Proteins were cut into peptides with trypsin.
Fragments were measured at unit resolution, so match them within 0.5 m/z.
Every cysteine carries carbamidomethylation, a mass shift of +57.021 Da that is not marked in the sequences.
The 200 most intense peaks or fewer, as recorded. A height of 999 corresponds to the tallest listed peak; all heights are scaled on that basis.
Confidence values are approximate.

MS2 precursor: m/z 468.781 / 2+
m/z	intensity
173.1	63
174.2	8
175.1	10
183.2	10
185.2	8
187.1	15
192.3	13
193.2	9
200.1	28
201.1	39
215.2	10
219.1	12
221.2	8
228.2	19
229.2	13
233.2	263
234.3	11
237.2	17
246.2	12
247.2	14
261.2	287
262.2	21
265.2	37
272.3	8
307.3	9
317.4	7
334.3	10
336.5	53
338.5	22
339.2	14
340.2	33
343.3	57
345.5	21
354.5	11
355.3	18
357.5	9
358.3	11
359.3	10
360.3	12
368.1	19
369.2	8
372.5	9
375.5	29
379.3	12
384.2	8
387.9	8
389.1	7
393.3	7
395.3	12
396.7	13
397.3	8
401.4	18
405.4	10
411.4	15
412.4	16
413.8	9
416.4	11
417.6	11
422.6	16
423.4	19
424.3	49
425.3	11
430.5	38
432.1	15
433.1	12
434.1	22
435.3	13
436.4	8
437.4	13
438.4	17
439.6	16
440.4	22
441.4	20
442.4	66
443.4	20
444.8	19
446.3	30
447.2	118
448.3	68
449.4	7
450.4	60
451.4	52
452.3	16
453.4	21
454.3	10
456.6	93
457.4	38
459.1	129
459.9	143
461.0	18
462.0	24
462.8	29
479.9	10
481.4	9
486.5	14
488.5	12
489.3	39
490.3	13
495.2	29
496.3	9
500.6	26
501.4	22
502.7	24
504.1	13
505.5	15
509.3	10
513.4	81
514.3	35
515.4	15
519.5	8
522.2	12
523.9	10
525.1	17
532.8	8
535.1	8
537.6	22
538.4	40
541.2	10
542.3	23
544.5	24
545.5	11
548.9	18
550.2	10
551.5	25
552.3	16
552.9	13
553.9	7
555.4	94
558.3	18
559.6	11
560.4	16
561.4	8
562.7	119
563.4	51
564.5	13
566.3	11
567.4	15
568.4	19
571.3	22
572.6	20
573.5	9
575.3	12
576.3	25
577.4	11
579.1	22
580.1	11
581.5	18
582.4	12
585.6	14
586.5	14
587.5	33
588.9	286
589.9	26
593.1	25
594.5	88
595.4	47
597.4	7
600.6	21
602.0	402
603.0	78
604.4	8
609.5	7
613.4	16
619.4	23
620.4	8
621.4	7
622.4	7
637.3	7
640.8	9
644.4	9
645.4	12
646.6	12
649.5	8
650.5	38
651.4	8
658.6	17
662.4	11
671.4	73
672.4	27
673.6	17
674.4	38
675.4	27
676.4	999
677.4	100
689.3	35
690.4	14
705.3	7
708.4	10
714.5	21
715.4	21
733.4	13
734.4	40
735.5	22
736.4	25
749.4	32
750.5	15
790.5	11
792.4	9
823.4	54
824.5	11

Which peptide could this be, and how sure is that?
IFYAVPVK
Conf.: near certain

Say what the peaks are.
676.4 [y6], 261.2 [b2], 233.2 [a2], 459.9 [precursor-H2O++], 677.4 [y6 isotope], 594.5 [b5], 513.4 [y5], 442.4 [y4], 343.3 [y3], 823.4 [y7], 424.3 [b3], 514.3 [y5 isotope], 443.4 [y4 isotope], 824.5 [y7 isotope], 425.3 [b3 isotope]

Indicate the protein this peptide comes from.
Insulin-degrading enzyme (A0A8W8IQI0), residues 301 to 308 (other genes whose proteins hold it: 2).

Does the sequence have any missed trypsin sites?
Zero missed sites.